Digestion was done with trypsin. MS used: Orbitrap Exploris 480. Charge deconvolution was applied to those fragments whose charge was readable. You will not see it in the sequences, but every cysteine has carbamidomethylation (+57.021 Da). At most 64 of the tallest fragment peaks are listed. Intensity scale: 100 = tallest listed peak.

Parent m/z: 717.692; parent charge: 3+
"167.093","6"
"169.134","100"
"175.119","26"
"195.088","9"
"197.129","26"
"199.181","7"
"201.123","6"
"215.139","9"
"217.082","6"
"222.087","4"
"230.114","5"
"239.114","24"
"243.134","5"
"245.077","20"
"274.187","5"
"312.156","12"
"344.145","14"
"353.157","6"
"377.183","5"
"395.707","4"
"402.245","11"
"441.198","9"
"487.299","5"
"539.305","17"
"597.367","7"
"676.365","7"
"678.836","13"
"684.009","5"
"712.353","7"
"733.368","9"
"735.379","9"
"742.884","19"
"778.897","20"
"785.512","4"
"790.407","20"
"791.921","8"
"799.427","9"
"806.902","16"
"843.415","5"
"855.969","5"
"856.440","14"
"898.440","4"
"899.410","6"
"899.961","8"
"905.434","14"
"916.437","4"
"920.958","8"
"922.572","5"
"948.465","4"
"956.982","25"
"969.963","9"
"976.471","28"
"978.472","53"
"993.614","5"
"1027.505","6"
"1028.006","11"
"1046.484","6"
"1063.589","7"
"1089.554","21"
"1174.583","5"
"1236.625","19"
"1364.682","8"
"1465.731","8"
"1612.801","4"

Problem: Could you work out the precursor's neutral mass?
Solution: By the relation M = (m/z − 1.00728) × 3, M is 2150.054 Da.

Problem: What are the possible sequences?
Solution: PVNEVFTQFLADNHHQVR [probable, 90%]

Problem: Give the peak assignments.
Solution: 169.134 = a2, 175.119 = y1, 197.129 = b2, 230.114 = internal-TQ, 274.187 = y2, 377.183 = internal-FTQ, 395.707 = y6(2+), 402.245 = y3, 539.305 = y4, 676.365 = y5, 733.368 = y12(2+), 790.407 = y6, 856.440 = y14(2+), 905.434 = y7, 920.958 = y15(2+), 976.471 = y8, 1027.505 = y17(2+), 1028.006 = y17(2+) 13C, 1089.554 = y9, 1236.625 = y10, 1364.682 = y11, 1465.731 = y12